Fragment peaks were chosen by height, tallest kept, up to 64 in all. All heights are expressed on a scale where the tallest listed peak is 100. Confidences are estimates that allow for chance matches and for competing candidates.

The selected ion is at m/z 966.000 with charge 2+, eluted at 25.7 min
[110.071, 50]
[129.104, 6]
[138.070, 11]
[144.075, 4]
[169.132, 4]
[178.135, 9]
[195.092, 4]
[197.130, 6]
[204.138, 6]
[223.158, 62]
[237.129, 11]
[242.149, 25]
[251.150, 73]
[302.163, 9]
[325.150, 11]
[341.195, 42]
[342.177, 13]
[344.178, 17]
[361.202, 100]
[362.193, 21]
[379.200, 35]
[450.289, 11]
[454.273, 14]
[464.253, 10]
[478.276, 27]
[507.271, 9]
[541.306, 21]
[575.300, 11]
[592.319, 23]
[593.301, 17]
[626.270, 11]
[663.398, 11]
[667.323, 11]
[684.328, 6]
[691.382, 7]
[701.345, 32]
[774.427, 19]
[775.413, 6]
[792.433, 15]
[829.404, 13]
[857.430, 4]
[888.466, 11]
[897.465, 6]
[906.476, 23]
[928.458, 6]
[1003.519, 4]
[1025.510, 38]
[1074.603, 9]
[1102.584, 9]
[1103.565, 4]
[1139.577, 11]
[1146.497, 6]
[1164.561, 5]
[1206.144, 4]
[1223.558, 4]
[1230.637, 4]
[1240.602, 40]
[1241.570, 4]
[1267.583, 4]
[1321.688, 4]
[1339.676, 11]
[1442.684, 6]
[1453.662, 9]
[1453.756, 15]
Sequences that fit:
1) HLQVNVTNPVQC[Carbamidomethyl]SLHGK 99%
Modifications: carbamidomethylation on C12; Molecular formula: C82H135N27O25S; Bonds covered: 14 of 16; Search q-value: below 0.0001; Source protein: Unconventional myosin-Id (MYO1D, G1SVB5); Species: Oryctolagus cuniculus
Annotation: immonium H at 110.071, y2 at 204.138, a2 at 223.158, int. LQ at 242.149, b2 at 251.150, y3 at 341.195, int. QVN at 342.177, b3-H2O at 361.202, y4 at 454.273, b4 at 478.276, y5 at 541.306, b5-NH3 at 575.300, b5 at 592.319, b6 at 691.382, y6 at 701.345, b7-H2O at 774.427, b7-NH3 at 775.413, b7 at 792.433, y7 at 829.404, b8-H2O at 888.466, y16++ at 897.465, b8 at 906.476, y8 at 928.458, b9 at 1003.519, y9 at 1025.510, a10 at 1074.603, b10 at 1102.584, y10 at 1139.577, b11 at 1230.637, y11 at 1240.602, y12-H2O at 1321.688, y12 at 1339.676

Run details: The analysed material came from Oryctolagus cuniculus cuniculus. Pooled sperm membrane protein extracts resolved by 1D SDS-PAGE, 5 gel slices in-gel trypsin digested; nanoLC C18 30-min gradient on TripleTOF 5600, data-dependent acquisition for SWATH spectral library. The sample: strain: paternal line R; material: spermatozoa. Digestion: trypsin. MS used: TripleTOF 5600.